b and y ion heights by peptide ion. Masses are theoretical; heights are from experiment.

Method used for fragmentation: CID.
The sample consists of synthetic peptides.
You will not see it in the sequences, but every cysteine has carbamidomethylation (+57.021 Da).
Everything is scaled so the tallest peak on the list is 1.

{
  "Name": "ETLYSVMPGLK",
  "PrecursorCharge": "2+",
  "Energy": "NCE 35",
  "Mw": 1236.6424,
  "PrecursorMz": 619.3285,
  "x": [231.098, 260.197, 273.159, 317.218, 322.694, 344.182, 366.210, 447.741, 504.283, 507.245, 545.312, 554.807, 594.277, 644.380, 731.412, 824.386, 894.475, 978.460, 1007.559, 1091.544, 1108.607],
  "i": [0.360, 0.350, 0.020, 0.020, 0.020, 0.190, 0.030, 0.020, 0.320, 0.100, 0.080, 0.060, 0.100, 0.070, 0.300, 0.050, 0.760, 0.860, 1.000, 0.020, 0.010],
  "ion": ["b2", "y2", "y5++", "y3", "y6++", "b3", "y7++", "y8++", "y9++", "b4", "y5", "y10++", "b5", "y6", "y7", "b7", "y8", "b9", "y9", "b10", "y10"]
}

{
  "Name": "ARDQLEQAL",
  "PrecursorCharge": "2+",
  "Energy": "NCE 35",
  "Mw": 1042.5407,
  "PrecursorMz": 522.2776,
  "x": [203.139, 228.146, 331.198, 357.182, 421.212, 456.730, 460.240, 471.231, 486.759, 573.324, 584.315, 713.358, 816.410, 841.416, 912.453],
  "i": [0.110, 0.020, 0.080, 0.040, 0.120, 1.000, 0.050, 0.040, 0.020, 0.020, 0.160, 0.190, 0.040, 0.280, 0.090],
  "ion": ["y2", "b2", "y3", "b6++", "b7++", "b8++", "y4", "b4", "y8++", "y5", "b5", "b6", "y7", "b7", "b8"]
}

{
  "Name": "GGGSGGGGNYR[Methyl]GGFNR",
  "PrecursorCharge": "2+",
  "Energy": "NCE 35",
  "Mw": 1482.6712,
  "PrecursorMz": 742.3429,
  "x": [259.104, 289.162, 316.125, 373.147, 430.168, 436.230, 487.190, 493.252, 499.252, 524.731, 527.763, 550.273, 556.273, 584.784, 598.266, 601.232, 613.295, 655.287, 656.811, 685.321, 713.832, 720.390, 764.296, 883.453, 934.413, 991.434, 1048.455, 1054.518, 1111.539, 1168.561, 1195.524, 1309.567, 1312.614],
  "i": [0.020, 0.040, 0.020, 0.030, 0.020, 0.060, 0.020, 0.150, 0.030, 0.010, 0.070, 1.000, 0.130, 0.100, 0.040, 0.030, 0.140, 0.040, 0.080, 0.230, 0.040, 0.110, 0.060, 0.020, 0.290, 0.060, 0.060, 0.010, 0.020, 0.020, 0.130, 0.440, 0.010],
  "ion": ["b4", "y2", "b5", "b6", "b7", "y3", "b8", "y4", "y8++", "b13++", "y9++", "y5", "y10++", "y11++", "b14++", "b9", "y12++", "b15++", "y13++", "y14++", "y15++", "y6", "b10", "y7", "b11", "b12", "b13", "y9", "y10", "y11", "b14", "b15", "y13"]
}

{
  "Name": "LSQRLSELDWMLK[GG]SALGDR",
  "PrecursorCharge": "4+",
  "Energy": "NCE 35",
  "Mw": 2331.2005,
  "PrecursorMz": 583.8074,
  "x": [175.119, 201.123, 230.629, 243.145, 266.148, 287.491, 290.146, 299.687, 309.664, 325.186, 329.182, 343.203, 347.167, 407.725, 430.733, 460.251, 464.267, 469.235, 485.283, 487.275, 506.929, 521.780, 531.289, 549.943, 552.795, 572.303, 578.954, 598.367, 601.314, 614.820, 618.321, 624.993, 645.835, 662.687, 668.683, 680.340, 681.695, 685.399, 703.348, 711.369, 720.037, 736.882, 740.379, 759.890, 814.442, 824.412, 857.951, 860.458, 867.928, 901.467, 924.470, 927.526, 936.985, 973.543, 1042.553, 1228.632, 1359.673, 1472.757],
  "i": [0.080, 0.070, 0.050, 0.090, 0.020, 0.010, 0.040, 0.010, 0.050, 0.030, 0.040, 0.040, 0.890, 0.140, 0.350, 0.990, 0.200, 0.040, 0.070, 0.490, 0.180, 0.340, 0.280, 0.030, 0.290, 0.240, 0.020, 0.070, 0.130, 0.430, 0.540, 0.330, 0.550, 0.360, 0.120, 0.520, 0.040, 0.100, 0.530, 0.920, 0.040, 0.480, 1.000, 0.200, 0.190, 0.150, 0.090, 0.060, 0.080, 0.040, 0.030, 0.090, 0.350, 0.030, 0.110, 0.030, 0.020, 0.010],
  "ion": ["y1", "b2", "y4++", "b4++", "y5++", "y7+++", "y2", "b5++", "y6++", "y8+++", "b3", "b6++", "y3", "b7++", "y7++", "y4", "b8++", "y11+++", "b4", "y8++", "y12+++", "b9++", "y5", "y13+++", "y9++", "b13+++", "y14+++", "b5", "b14+++", "b10++", "y6", "b15+++", "y10++", "b16+++", "y16+++", "b11++", "b17+++", "b6", "y11++", "y17+++", "b18+++", "b12++", "y18+++", "y12++", "b7", "y13++", "b13++", "y7", "y14++", "b14++", "y15++", "b8", "b15++", "y8", "b9", "b10", "b11", "b12"]
}

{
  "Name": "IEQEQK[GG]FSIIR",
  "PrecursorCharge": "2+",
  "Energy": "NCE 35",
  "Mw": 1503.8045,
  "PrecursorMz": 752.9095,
  "x": [243.134, 288.203, 371.193, 401.287, 439.266, 488.319, 500.235, 503.296, 509.254, 552.770, 567.817, 609.312, 628.294, 631.846, 635.388, 696.367, 870.432, 877.525, 1005.584, 1017.500, 1104.532, 1134.627, 1217.616, 1262.685, 1330.700],
  "i": [0.060, 0.280, 0.110, 0.210, 0.030, 0.900, 0.160, 0.060, 0.010, 0.020, 0.070, 0.030, 0.170, 0.410, 1.000, 0.570, 0.370, 0.570, 0.450, 0.360, 0.120, 0.400, 0.240, 0.200, 0.350],
  "ion": ["b2", "y2", "b3", "y3", "y6++", "y4", "b4", "y7++", "b7++", "b8++", "y8++", "b9++", "b5", "y9++", "y5", "y10++", "b6", "y6", "y7", "b7", "b8", "y8", "b9", "y9", "b10"]
}

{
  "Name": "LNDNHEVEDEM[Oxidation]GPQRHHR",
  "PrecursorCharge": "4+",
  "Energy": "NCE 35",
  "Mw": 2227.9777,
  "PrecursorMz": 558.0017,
  "x": [175.119, 228.134, 343.161, 345.507, 362.156, 388.521, 411.691, 415.728, 426.863, 444.239, 449.237, 457.204, 469.878, 476.212, 502.900, 517.757, 533.725, 545.915, 582.278, 591.601, 594.263, 598.247, 629.615, 639.791, 639.943, 667.958, 671.764, 685.629, 700.275, 704.313, 705.972, 723.306, 753.847, 818.368, 822.374, 887.471, 951.417],
  "i": [0.020, 0.060, 0.030, 0.030, 0.030, 0.030, 0.030, 0.030, 0.060, 0.080, 0.010, 0.030, 0.040, 0.130, 0.040, 0.140, 0.080, 0.170, 0.100, 0.050, 0.030, 0.020, 0.200, 0.210, 0.220, 1.000, 0.020, 0.060, 0.320, 0.400, 0.860, 0.020, 0.130, 0.030, 0.030, 0.020, 0.020],
  "ion": ["y1", "b2", "b3", "y8+++", "b6++", "y9+++", "b7++", "y6++", "y10+++", "y7++", "y3", "b4", "y11+++", "b8++", "y12+++", "y8++", "b9++", "y13+++", "y9++", "y14+++", "b5", "b10++", "y15+++", "y10++", "b16+++", "y16+++", "b11++", "b17+++", "b12++", "y11++", "y17+++", "b6", "y12++", "y13++", "b7", "y7", "b8"]
}

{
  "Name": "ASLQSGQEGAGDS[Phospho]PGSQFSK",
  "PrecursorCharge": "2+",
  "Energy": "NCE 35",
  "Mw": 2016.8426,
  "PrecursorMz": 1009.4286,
  "x": [381.213, 400.219, 487.251, 509.272, 544.273, 545.216, 580.735, 596.304, 653.325, 672.331, 673.767, 750.378, 766.307, 801.374, 809.823, 858.395, 873.852, 917.376, 929.432, 930.394, 973.910, 986.454, 1032.403, 1089.425, 1101.481, 1160.462, 1217.483, 1268.479, 1346.526, 1422.553, 1474.585, 1509.585, 1531.606, 1618.638, 1637.644, 1784.712, 1871.744],
  "i": [0.210, 0.080, 0.070, 0.170, 0.080, 0.020, 0.020, 0.170, 0.110, 0.100, 0.070, 1.000, 0.110, 0.450, 0.110, 0.090, 0.180, 0.500, 0.410, 0.480, 0.070, 0.080, 0.110, 0.900, 0.440, 0.140, 0.670, 0.110, 0.120, 0.040, 0.010, 0.020, 0.240, 0.290, 0.080, 0.080, 0.020],
  "ion": ["y3", "b4", "b5", "y4", "b6", "y10++", "y11++", "y5", "y6", "b7", "y13++", "y7", "y15++", "b8", "y16++", "b9", "y17++", "y8", "b10", "y18++", "y19++", "b11", "y9", "y10", "b12", "y11", "y12", "b13", "y13", "b15", "y14", "b16", "y15", "y16", "b17", "b18", "b19"]
}

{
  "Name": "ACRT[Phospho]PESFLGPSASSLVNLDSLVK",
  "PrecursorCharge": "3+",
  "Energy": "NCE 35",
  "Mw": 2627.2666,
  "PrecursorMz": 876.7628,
  "x": [285.099, 333.625, 337.708, 359.265, 388.176, 394.729, 398.146, 441.662, 444.263, 446.297, 500.806, 515.197, 544.322, 561.324, 569.190, 571.739, 600.249, 623.356, 648.776, 666.243, 674.408, 692.292, 715.398, 727.810, 743.909, 771.326, 788.451, 795.286, 800.451, 814.842, 882.318, 887.520, 917.501, 920.919, 977.940, 982.023, 1000.604, 1029.386, 1030.549, 1034.482, 1087.636, 1091.996, 1121.056, 1135.512, 1142.470, 1174.668, 1192.054, 1199.107, 1199.491, 1241.588, 1245.705, 1279.122, 1296.544, 1332.737, 1383.576, 1429.790, 1454.613, 1486.811],
  "i": [0.020, 0.010, 0.050, 0.060, 0.020, 0.020, 0.030, 0.040, 0.060, 0.240, 0.050, 0.050, 0.070, 0.260, 0.120, 0.100, 0.150, 0.060, 0.060, 0.080, 0.290, 0.120, 0.780, 0.410, 0.650, 0.380, 1.000, 0.460, 0.390, 0.310, 0.030, 0.950, 0.080, 0.430, 0.130, 0.050, 0.440, 0.200, 0.220, 0.260, 0.530, 0.250, 0.100, 0.110, 0.720, 0.760, 0.200, 0.050, 0.490, 0.860, 0.170, 0.030, 0.030, 0.050, 0.010, 0.130, 0.020, 0.130],
  "ion": ["b4++", "b5++", "y6++", "y3", "b3", "y7++", "b6++", "b7++", "y8++", "y4", "y9++", "b8++", "y10++", "y5", "b4", "b9++", "b10++", "y12++", "b11++", "b5", "y6", "b12++", "y14++", "b13++", "y15++", "b14++", "y7", "b6", "y16++", "b15++", "b7", "y8", "y18++", "b17++", "b18++", "y19++", "y9", "b8", "y20++", "b19++", "y10", "b20++", "y21++", "b21++", "b9", "y11", "b22++", "y22++", "b10", "b23++", "y12", "y23++", "b11", "y13", "b12", "y14", "b13", "y15"]
}

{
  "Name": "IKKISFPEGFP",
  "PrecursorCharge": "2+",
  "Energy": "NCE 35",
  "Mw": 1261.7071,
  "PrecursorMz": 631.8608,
  "x": [242.186, 263.139, 320.160, 359.237, 370.281, 407.763, 449.203, 472.284, 483.365, 500.795, 511.271, 546.256, 570.397, 574.329, 575.319, 693.324, 717.466, 780.356, 893.440, 1000.583, 1021.535],
  "i": [0.100, 0.730, 0.030, 0.010, 0.060, 0.020, 0.030, 0.030, 0.260, 0.090, 0.020, 0.060, 0.260, 0.020, 0.120, 0.310, 0.020, 0.310, 0.070, 1.000, 0.270],
  "ion": ["b2", "y2", "y3", "b6++", "b3", "b7++", "y4", "b8++", "b4", "b9++", "y9++", "y5", "b5", "b10++", "y10++", "y6", "b6", "y7", "y8", "b9", "y9"]
}

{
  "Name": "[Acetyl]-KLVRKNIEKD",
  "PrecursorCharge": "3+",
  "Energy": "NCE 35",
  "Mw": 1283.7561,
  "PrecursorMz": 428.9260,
  "x": [134.045, 171.113, 262.140, 284.197, 334.234, 391.182, 451.756, 501.291, 504.266, 512.319, 557.833, 576.367, 618.309],
  "i": [0.010, 0.070, 0.020, 0.030, 0.010, 0.150, 0.020, 0.130, 0.010, 0.040, 1.000, 0.140, 0.010],
  "ion": ["y1", "b1", "y2", "b2", "b5++", "y3", "y7++", "y8++", "y4", "b8++", "y9++", "b9++", "y5"]
}

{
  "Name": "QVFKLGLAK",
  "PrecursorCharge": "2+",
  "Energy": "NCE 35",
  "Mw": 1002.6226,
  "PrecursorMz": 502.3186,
  "x": [147.113, 218.150, 228.134, 315.221, 331.234, 375.203, 388.255, 388.755, 393.747, 429.266, 438.289, 616.382, 629.434, 673.403, 776.503, 786.487, 857.524, 875.571],
  "i": [0.088, 0.118, 0.162, 0.074, 0.059, 0.074, 0.485, 0.382, 0.015, 0.279, 0.118, 0.074, 0.221, 0.015, 1.000, 0.044, 0.162, 0.074],
  "ion": ["y1", "y2", "b2", "y6++", "y3", "b3", "y4", "y7++", "b7++", "b8++", "y8++", "b5", "y6", "b6", "y7", "b7", "b8", "y8"]
}